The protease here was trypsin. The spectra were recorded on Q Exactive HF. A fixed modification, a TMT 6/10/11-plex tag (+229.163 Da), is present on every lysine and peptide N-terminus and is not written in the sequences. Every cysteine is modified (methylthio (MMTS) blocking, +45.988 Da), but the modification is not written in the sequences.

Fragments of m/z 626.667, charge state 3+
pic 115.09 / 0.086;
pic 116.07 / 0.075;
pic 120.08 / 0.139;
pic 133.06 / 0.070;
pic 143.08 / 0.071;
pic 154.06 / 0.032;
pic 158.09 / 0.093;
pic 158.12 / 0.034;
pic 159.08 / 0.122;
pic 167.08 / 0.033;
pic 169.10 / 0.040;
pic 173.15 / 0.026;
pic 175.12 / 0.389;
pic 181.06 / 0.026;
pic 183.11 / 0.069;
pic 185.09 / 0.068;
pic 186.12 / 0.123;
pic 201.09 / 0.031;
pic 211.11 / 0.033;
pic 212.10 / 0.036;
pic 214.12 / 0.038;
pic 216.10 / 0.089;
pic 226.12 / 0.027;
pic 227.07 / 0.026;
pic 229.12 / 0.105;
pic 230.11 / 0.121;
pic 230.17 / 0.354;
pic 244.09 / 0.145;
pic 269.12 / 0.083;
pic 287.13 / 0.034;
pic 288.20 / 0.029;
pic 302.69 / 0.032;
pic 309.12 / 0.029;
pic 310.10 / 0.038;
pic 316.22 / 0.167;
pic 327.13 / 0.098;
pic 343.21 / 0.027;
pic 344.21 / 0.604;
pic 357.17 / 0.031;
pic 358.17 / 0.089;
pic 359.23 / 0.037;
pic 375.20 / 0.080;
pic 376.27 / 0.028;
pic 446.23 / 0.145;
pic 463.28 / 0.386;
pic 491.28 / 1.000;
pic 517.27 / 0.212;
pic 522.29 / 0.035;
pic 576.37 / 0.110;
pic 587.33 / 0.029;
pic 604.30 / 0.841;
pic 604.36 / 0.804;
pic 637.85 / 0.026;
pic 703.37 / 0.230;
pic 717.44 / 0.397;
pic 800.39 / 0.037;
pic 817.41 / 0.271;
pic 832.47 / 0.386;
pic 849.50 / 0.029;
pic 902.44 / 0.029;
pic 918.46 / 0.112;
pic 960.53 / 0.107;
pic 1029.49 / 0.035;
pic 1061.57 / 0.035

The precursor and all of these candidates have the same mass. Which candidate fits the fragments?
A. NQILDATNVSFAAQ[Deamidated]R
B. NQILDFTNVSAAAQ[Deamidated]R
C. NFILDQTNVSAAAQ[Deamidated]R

The answer is NFILDQTNVSAAAQ[Deamidated]R, option C. A count of matched b and y ions gives 4 for A, 11 for B and 15 for C.

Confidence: 0.99
Interpreted peaks:
115.09: int AA-CO
120.08: Imm-F
143.08: int AA
158.09: y1-NH3
159.08: int SA
175.12: y1
186.12: int NV-CO
201.09: int AQ[Deamidated]
212.10: int QT-H2O
214.12: int NV
216.10: int TN
229.12: int LD
230.11: int QT
230.17: cleaved tag
244.09: int DQ
287.13: y2-NH3
316.22: a1
344.21: b1
357.17: int LDQ
358.17: y3-NH3
375.20: y3
446.23: y4
463.28: a2
491.28: b2
517.27: y5
576.37: a3
587.33: b3-NH3
604.30: y6
604.36: b3
703.37: y7
717.44: b4
800.39: y8-NH3
817.41: y8
832.47: b5
918.46: y9
960.53: b6
1029.49: y10-NH3
1061.57: b7